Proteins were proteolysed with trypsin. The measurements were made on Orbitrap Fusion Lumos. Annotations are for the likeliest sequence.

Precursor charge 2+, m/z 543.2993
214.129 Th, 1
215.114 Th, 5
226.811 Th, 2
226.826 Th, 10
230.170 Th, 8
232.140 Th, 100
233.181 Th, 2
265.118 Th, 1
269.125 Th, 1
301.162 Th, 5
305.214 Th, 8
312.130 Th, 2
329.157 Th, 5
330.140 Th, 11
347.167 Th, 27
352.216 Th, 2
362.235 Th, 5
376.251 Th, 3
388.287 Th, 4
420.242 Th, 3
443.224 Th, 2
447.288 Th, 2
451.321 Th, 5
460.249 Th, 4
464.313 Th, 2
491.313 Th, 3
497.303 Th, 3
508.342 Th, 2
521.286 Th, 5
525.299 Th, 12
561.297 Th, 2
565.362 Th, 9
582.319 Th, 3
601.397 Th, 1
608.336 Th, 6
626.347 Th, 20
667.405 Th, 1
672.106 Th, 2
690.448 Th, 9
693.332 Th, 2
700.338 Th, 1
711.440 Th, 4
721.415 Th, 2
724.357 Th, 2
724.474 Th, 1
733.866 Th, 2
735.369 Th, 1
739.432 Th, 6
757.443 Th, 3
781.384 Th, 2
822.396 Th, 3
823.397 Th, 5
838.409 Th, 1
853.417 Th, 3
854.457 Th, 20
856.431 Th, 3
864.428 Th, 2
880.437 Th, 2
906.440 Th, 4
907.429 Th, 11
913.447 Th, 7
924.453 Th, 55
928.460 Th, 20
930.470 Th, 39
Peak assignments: 232.140 y2, 347.167 y3, 460.249 y4, 561.297 y5, 724.357 y6, 362.235 b1, 525.299 b2, 626.347 b3, 739.432 b4, 854.457 b5, 214.129 y2-H2O, 215.114 y2-NH3, 329.157 y3-H2O, 330.140 y3-NH3, 443.224 y4-NH3, 608.336 b3-H2O, 721.415 b4-H2O, 497.303 a2, 711.440 a4, 265.118 YT internal, 305.214 cleaved tag
Candidates, best first:
1) [TMTpro]-GYTLN[Deamidated]GR: 99%
Mods: a TMTpro tag on the N-terminus and deamidation on N5
Observed mass: 1084.584 Da
Order not fixed by the main ion series: G6-R7